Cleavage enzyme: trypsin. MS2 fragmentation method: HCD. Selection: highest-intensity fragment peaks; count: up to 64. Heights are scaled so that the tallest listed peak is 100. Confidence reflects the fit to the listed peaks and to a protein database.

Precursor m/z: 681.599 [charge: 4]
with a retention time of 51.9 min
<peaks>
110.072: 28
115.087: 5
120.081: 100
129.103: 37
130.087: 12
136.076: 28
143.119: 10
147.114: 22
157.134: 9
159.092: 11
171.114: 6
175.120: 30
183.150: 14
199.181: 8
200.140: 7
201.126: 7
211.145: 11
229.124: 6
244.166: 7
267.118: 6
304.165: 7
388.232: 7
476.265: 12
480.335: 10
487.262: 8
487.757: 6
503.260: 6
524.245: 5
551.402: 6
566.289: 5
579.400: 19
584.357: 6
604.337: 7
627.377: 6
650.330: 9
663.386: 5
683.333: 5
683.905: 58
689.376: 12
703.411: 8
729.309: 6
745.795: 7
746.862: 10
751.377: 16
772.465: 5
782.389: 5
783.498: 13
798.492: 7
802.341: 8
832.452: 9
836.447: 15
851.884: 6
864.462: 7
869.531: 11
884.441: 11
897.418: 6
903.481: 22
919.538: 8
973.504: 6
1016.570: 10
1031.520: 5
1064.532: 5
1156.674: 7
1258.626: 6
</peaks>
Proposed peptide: RPLLVFGFDDAPHGHAEITFDNVR
Chance of being right: 99%
PTMs: none; Formula: C124H183N35O35; Monoisotopic mass: 2722.3616 Da; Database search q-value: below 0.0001; Measured neutral mass: 2722.367 Da
Assigned peaks: 120.081 (imm(F)), 175.120 (y1), 110.072 (imm(H)), 579.400 (b5), 751.377 (y6), 783.498 (b7), 480.335 (b4), 650.330 (y5), 388.232 (y3), 304.165 (internal VFG), 864.462 (y7), 1258.626 (y11), 897.418 (y16²⁺), 503.260 (y4), 551.402 (a5), 1064.532 (y9), 782.389 (y14²⁺)